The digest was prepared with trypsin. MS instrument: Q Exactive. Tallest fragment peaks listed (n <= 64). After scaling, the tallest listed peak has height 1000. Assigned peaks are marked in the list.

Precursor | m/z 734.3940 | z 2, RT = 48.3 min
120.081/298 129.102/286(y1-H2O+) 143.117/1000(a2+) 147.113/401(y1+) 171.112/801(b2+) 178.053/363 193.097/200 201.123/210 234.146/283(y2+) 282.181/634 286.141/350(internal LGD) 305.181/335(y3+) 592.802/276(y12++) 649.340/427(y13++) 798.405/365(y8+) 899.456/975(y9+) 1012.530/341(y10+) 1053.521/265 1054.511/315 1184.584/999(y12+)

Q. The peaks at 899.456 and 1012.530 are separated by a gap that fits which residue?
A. A difference of 113.074 is observed; it matches leucine or isoleucine (L/I), residue mass 113.084.

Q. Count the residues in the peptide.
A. 15 residues long.

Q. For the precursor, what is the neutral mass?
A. 1466.773 Da, found by subtracting 1.00728 from the m/z and multiplying the difference by 2.

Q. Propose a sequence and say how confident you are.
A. GLLGDLTGHLADASK (99%)

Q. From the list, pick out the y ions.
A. y1, y2, y3, y8, y9, y10, y12 and y13.

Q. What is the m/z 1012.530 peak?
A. Ion: y10+. m/z: 1012.530. Corresponds to the last 10 residues (LTGHLADASK), charge 1+.